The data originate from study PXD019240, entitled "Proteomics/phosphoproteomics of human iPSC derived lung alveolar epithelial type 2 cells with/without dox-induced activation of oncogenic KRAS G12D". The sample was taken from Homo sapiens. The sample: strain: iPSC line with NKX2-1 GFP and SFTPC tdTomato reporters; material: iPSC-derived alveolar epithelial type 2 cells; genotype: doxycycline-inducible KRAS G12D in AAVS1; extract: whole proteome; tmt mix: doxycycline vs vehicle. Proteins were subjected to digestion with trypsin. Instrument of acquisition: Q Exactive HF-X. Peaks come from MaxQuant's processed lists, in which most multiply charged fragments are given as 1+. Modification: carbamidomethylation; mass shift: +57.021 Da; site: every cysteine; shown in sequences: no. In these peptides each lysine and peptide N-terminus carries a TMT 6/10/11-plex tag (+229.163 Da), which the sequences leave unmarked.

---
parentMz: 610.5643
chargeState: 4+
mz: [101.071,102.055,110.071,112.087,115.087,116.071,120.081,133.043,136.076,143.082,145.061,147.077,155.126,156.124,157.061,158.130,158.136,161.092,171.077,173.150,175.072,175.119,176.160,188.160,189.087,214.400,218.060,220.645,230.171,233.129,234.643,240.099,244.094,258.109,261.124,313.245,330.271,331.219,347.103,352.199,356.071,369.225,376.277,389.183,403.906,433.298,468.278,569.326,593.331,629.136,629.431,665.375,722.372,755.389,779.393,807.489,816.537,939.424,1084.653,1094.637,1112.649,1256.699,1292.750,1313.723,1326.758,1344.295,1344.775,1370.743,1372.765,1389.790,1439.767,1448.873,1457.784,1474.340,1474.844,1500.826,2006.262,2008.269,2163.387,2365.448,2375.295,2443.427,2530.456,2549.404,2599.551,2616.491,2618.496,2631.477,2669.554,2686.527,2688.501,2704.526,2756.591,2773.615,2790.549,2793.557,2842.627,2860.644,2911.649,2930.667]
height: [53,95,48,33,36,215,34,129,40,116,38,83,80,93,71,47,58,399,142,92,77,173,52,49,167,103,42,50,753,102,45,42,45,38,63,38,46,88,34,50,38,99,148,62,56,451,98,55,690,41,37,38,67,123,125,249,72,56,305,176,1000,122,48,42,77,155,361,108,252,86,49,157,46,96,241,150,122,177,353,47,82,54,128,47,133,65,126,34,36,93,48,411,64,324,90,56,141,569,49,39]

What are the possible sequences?
THTGEKPYQCGECGK
Probability: 99%

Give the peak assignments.
376.277 = y_1, 433.298 = y_2, 593.331 = y_3, 722.372 = y_4, 779.393 = y_5, 939.424 = y_6, 331.219 = b_1, 468.278 = b_2, 234.643 = b_2++, 569.326 = b_3, 755.389 = b_5, 1112.649 = b_6, 403.906 = b_7+++, 1372.765 = b_8, 1500.826 = b_9, 1094.637 = b_6-H2O, 1084.653 = a_6, 1344.775 = a_8, 347.103 = int(CGE), 389.183 = int(PYQ), 101.071 = imm Q, 102.055 = imm E, 110.071 = imm H, 133.043 = imm C(cam), 136.076 = imm Y, 230.171 = intact tag